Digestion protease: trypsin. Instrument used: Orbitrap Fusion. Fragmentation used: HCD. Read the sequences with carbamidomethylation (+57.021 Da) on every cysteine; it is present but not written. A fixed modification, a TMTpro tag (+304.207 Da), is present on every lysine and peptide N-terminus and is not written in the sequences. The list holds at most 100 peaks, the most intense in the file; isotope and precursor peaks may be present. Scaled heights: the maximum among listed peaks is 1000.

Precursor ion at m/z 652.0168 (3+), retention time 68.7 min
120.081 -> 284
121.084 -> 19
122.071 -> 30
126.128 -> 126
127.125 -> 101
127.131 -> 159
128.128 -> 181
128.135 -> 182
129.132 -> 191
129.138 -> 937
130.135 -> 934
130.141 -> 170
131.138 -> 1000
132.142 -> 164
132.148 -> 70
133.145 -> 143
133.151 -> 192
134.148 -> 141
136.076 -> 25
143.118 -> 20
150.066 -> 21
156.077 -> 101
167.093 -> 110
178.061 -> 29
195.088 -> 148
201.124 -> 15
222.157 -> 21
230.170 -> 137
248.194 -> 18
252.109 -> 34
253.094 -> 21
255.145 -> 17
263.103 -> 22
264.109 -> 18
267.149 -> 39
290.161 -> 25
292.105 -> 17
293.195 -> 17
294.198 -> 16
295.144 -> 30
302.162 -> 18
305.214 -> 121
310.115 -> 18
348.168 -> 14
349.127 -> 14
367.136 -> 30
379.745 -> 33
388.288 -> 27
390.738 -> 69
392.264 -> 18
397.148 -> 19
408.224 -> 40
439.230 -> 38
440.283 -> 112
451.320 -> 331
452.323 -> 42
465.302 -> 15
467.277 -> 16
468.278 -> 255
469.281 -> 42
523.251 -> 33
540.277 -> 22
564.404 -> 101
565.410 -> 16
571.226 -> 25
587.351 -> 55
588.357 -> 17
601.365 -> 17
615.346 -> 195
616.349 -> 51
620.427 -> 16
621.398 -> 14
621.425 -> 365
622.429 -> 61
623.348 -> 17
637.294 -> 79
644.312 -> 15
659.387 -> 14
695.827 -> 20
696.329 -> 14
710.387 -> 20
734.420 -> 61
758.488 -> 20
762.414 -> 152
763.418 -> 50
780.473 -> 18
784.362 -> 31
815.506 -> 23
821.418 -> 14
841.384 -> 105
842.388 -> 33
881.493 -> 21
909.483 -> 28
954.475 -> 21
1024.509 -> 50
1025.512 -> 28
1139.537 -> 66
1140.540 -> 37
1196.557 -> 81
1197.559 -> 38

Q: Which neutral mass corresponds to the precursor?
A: 1953.029 Da; that is (m/z − 1.00728) times 3.

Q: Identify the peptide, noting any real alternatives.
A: YFFFDDGHGLK
Probability correct: 99%

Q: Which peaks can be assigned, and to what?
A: 131.138 -> tag reporter, 129.138 -> tag reporter, 130.135 -> tag reporter, 621.425 -> y3+, 451.320 -> y1+, 120.081 -> imm(F), 468.278 -> b1+, 615.346 -> b2+, 133.151 -> tag reporter, 129.132 -> tag reporter, 128.135 -> tag reporter, 128.128 -> tag reporter, 130.141 -> tag reporter, 132.142 -> tag reporter, 127.131 -> tag reporter, 762.414 -> b3+, 195.088 -> int. GH, 133.145 -> tag reporter, 134.148 -> tag reporter, 126.128 -> tag reporter, 305.214 -> whole tag, 440.283 -> a1+, 167.093 -> int. GH-CO, 564.404 -> y2+, 127.125 -> tag reporter, 1196.557 -> b7+, 132.148 -> tag reporter, 1139.537 -> b6+, 734.420 -> a3+, 622.429 -> y3+ 13C, 587.351 -> a2+, 616.349 -> b2+ 13C, 1024.509 -> b5+, 763.418 -> b3+ 13C, 452.323 -> y1+ 13C, 469.281 -> b1+ 13C, 267.149 -> int. FF-CO, 1197.559 -> b7+ 13C, 1140.540 -> b6+ 13C, 252.109 -> int. GHG, 379.745 -> y4++, 367.136 -> int. DGHG, 295.144 -> int. FF, 909.483 -> b4+, 1025.512 -> b5+ 13C, 136.076 -> imm(Y), 815.506 -> y5+, 263.103 -> int. FD, 881.493 -> a4+, 695.827 -> b9++, 758.488 -> y4+, 121.084 -> imm(F) 13C, 310.115 -> int. DGH, 588.357 -> a2+ 13C, 565.410 -> y2+ 13C, 696.329 -> b9++ 13C

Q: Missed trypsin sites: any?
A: No, none.

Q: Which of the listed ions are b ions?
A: b1, b2, b3, b4, b5, b6, b7 and b9.

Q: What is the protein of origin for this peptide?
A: Signal peptidase complex subunit 3 (Spcs3, Q568Z4), residues 127 to 137 (other genes whose proteins hold it: 1).

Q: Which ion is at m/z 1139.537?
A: The peak at m/z 1139.537 is the ion b6+, which here means the first 6 residues (YFFFDD), charge 1+.